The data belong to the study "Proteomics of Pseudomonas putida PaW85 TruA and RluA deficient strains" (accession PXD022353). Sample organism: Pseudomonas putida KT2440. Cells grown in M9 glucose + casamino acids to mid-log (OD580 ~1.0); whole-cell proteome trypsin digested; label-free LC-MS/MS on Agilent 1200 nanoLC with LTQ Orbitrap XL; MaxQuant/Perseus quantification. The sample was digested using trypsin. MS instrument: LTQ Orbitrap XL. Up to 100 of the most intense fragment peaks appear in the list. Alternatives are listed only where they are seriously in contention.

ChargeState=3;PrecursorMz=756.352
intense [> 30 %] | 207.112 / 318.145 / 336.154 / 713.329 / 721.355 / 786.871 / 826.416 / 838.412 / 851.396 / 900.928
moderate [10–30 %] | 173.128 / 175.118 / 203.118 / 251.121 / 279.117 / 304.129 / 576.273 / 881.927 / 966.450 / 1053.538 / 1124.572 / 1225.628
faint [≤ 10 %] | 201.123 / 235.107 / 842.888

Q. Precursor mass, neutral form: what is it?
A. By the relation M = (m/z − 1.00728) × 3, M is 2266.034 Da.

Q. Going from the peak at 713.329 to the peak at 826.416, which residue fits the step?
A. The interval measures 113.087 and matches leucine or isoleucine (L/I), residue mass 113.084.

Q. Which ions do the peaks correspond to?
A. 175.12 (y1), 251.12 (internal FM-28), 279.12 (internal FM), 318.15 (b3-18), 336.15 (b3), 576.27 (y5), 713.33 (y6), 721.36 (y13^2+), 786.87 (y14^2+), 826.42 (y7), 842.89 (y15-17^2+), 851.40 (y15^2+), 900.93 (y16^2+), 966.45 (y17^2+), 1053.54 (y9), 1124.57 (y10), 1225.63 (y11)

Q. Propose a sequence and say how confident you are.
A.
* STFMVEMSETANILHNATDR	very strong, 99%

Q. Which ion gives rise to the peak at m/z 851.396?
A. The ion observed at m/z 851.396 is y15^2+. It represents the last 15 residues (EMSETANILHNATDR), charge 2+.

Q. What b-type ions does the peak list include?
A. b3.

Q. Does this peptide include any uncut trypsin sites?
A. No.

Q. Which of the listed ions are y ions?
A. y1, y5, y6, y7, y9, y10, y11, y13, y14, y15, y16 and y17.